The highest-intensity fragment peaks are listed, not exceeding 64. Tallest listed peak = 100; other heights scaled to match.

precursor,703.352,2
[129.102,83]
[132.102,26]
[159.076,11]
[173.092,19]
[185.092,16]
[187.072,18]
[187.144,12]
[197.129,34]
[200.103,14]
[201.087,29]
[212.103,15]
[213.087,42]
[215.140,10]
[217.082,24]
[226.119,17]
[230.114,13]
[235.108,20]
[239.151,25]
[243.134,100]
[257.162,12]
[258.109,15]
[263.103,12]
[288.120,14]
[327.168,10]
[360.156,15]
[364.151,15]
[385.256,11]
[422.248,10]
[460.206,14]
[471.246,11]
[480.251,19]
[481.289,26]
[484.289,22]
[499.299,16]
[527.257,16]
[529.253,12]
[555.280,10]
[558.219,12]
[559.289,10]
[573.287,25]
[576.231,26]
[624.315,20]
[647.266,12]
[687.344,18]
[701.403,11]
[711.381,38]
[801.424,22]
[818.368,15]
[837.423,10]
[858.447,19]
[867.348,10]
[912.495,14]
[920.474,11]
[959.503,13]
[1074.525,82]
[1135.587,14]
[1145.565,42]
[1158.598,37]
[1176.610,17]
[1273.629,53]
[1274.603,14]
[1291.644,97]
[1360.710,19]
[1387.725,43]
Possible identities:
1. KQKNPDFTDAEL | almost certain, 99%
Theoretical neutral mass: 1404.6885 Da
Cleavages seen: 9 of 11
Precursor neutral mass: 1404.689 Da
Peptide ends: one end was not made by the enzyme
Assigned peaks:
132.10	y_1
239.15	b_2-18
243.13	y_2-18
257.16	b_2
288.12	internal TDA
360.16	internal PDF
364.15	internal DFT
385.26	b_3
471.25	b_8-18(2+)
480.25	b_8(2+)
481.29	b_4-18
499.30	b_4
529.25	b_9-17(2+)
573.29	b_10(2+)
576.23	internal PDFTD
647.27	internal PDFTDA
711.38	b_6
858.45	b_7
959.50	b_8
1074.53	b_9
1145.57	b_10
1274.60	b_11

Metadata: Sample: Caenorhabditis elegans. Experimental condition: strain: syp-4::ha(ie29); gfp::cosa-1(meIs8); genotype: HA-tagged SYP-4, GFP-tagged COSA-1; material: meiotic nuclei from germline; time: young adult (48 hours after L1); medium: peptone-enriched nematode growth medium with E. coli OP50; treatment: bait: anti-HA antibody (SYP-4::HA); extract: anti-HA immunoprecipitation, in-gel digestion. Cleaved with chymotrypsin.